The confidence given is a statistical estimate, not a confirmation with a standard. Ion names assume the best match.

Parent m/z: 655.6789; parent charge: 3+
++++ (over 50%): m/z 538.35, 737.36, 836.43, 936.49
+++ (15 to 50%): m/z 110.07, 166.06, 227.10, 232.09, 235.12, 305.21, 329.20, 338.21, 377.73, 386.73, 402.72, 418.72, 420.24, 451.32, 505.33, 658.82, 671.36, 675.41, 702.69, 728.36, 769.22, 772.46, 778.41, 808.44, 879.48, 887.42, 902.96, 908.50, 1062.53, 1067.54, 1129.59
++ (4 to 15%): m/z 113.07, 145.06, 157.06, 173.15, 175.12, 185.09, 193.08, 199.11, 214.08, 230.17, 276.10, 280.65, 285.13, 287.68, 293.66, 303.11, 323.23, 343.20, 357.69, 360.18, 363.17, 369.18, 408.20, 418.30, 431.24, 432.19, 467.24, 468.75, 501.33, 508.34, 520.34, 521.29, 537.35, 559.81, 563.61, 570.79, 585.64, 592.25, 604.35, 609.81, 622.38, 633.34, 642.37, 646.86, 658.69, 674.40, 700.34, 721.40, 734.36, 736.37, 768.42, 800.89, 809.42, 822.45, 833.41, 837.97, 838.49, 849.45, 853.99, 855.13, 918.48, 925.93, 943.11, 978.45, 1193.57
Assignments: 451.32 -> y1 +K[TMTpro] | 538.35 -> y2 +S | 675.41 -> y3 +H | 338.21 -> y3(2+) | 772.46 -> y4 +P | 386.73 -> y4(2+) | 1129.59 -> y7 +PEM | 420.24 -> b1 +[TMTpro]-D | 521.29 -> b2 +T | 737.36 -> b4 +TD | 836.43 -> b5 +V | 1062.53 -> b7 +PE | 1193.57 -> b8 +M | 520.34 -> y2-18 | 329.20 -> y3-18(2+) | 377.73 -> y4-18(2+) | 808.44 -> a5 | 592.25 -> int(PEMPH) | 110.07 -> Imm-H | 305.21 -> whole tag
Assignment: [TMTpro]-DTTDVPEMPHSK[TMTpro]
Match confidence: firm
Runners-up: none in contention
Mods: a TMTpro tag on the N-terminus and a TMTpro tag on K12; Theoretical neutral mass: 1964.0170 Da; Error: -1.1 ppm; Matched intensity: 39%; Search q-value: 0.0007; Source protein: Tyrosine-protein kinase ABL1 (ABL1, P00519); Observed mass: 1964.015 Da; Order taken from the database: T3-D4, P6-E7

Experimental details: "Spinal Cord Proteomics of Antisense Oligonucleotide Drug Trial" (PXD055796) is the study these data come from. Sample from Homo sapiens. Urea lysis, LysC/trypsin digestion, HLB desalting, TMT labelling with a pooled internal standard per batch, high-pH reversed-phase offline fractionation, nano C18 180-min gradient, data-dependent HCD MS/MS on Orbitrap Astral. Sample details: run type: fraction series; material: spinal cord tissue; extract: high-pH reversed-phase peptide fraction; fraction: 56. Digestion was done with trypsin. The spectra come from Orbitrap Astral, and fragmentation was by HCD.